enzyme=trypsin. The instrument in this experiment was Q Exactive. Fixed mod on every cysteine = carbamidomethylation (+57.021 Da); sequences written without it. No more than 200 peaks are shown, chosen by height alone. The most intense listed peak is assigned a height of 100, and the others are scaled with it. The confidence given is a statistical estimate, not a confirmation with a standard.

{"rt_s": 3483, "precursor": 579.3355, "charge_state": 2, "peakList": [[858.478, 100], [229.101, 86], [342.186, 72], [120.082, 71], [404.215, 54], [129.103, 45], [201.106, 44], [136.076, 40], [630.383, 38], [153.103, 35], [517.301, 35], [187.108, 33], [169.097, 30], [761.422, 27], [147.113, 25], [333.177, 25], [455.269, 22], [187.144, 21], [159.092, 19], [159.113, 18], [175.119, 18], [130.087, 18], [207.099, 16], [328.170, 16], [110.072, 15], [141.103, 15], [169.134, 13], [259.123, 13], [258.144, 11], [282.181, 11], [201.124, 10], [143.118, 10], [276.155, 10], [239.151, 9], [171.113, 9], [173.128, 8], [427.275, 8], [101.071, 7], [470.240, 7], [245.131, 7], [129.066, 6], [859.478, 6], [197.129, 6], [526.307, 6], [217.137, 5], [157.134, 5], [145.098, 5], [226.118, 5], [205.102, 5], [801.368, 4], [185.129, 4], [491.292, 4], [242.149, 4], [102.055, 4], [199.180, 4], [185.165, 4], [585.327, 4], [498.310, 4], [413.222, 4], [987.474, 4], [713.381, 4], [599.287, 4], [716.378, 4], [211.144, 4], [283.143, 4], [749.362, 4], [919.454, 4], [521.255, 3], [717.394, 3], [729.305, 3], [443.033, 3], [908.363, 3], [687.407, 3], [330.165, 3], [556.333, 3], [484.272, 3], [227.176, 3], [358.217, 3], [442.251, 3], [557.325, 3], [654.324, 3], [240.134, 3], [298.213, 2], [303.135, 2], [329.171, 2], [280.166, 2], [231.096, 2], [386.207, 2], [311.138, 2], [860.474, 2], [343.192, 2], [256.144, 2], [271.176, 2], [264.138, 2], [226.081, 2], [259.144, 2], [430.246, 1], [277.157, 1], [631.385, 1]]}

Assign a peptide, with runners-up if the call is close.
VSIPMLIAGEK [99%]

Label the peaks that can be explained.
102.055 [Imm-E]; 129.103 [y(1)-H2O+]; 130.087 [y(1)-NH3+]; 147.113 [y(1)+]; 159.113 [a(2)+]; 169.097 [b(2)-H2O+]; 187.108 [b(2)+]; 242.149 [int. IAG]; 258.144 [y(2)-H2O+]; 276.155 [y(2)+]; 277.157 [y(2)+ M+1]; 282.181 [b(3)-H2O+]; 298.213 [int. LIA]; 333.177 [y(3)+]; 342.186 [int. IPM]; 343.192 [int. IPM M+1]; 358.217 [int. MLI]; 386.207 [y(4)-H2O+]; 404.215 [y(4)+]; 455.269 [int. IPML]; 517.301 [y(5)+]; 526.307 [int. PMLIA]; 630.383 [y(6)+]; 631.385 [y(6)+ M+1]; 761.422 [y(7)+]; 858.478 [y(8)+]; 859.478 [y(8)+ M+1]; 860.474 [y(8)+ M+2]

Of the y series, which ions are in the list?
y1, y2, y3, y4, y5, y6, y7 and y8.

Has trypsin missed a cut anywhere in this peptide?
There are none.

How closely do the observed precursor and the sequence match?
The calculated m/z is 579.3336, so the error is +3.3 ppm.

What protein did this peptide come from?
M81 family metallopeptidase (FUT82_04285, A0AAE6IS75, Treponema phagedenis), residues 191 to 201; the same sequence is also encoded elsewhere (other genes: 1).